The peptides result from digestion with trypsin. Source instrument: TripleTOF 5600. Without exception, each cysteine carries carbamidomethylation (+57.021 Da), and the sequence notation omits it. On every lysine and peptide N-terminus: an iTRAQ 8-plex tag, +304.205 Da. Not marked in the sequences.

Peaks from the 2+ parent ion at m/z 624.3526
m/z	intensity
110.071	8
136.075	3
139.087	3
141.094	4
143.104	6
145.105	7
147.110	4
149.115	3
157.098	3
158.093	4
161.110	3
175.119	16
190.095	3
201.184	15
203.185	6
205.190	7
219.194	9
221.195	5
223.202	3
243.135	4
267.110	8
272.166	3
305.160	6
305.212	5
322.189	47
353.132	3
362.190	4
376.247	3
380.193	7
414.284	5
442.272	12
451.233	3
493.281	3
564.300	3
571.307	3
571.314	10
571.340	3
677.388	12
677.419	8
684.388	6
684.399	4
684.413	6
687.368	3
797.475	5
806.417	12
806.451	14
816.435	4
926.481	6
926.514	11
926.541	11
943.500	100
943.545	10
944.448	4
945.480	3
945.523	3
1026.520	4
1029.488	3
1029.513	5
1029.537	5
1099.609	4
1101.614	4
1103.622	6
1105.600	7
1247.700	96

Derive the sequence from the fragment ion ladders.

With m/z 624.3526 and charge 2+, the precursor has a neutral mass of 1246.691 Da.

y-ion ladder, read starting at the C-terminus, from H2O plus a proton (19.018):
y1 175.119: +156.101 = R
y2 322.189: +147.070 = F
y3 451.233: +129.044 = E
y5 677.388: +226.155 = a gap consistent with L/I + L/I
Step from the final y ion to the whole peptide (MH+): 570.31 = a gap, perhaps E + H, after taking off the terminal +304.21

The b series is read from the N-terminus and starts from a proton (1.007):
b1 442.272: +441.265 = H with the terminal +304.21
b2 571.314: +129.042 = E
b3 684.399: +113.085 = L/I
b4 797.475: +113.076 = L/I
b5 926.514: +129.039 = E
MH+ less water exceeds the last b ion by 303.17, corresponding to a gap, perhaps F + R

The spectrum matches HELIEFR, whose calculated mass is 1246.698 Da. The mass differences alone cannot distinguish L from I.

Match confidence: near certain, 99%
Marked peaks: 110.071 imm H; 158.093 y1-NH3; 175.119 y1; 305.160 y2-NH3; 305.212 whole tag; 322.189 y2; 414.284 a1; 442.272 b1; 451.233 y3; 571.314 b2; 677.388 y5; 684.399 b3; 797.475 b4; 806.451 y6; 926.514 b5; 1247.700 prec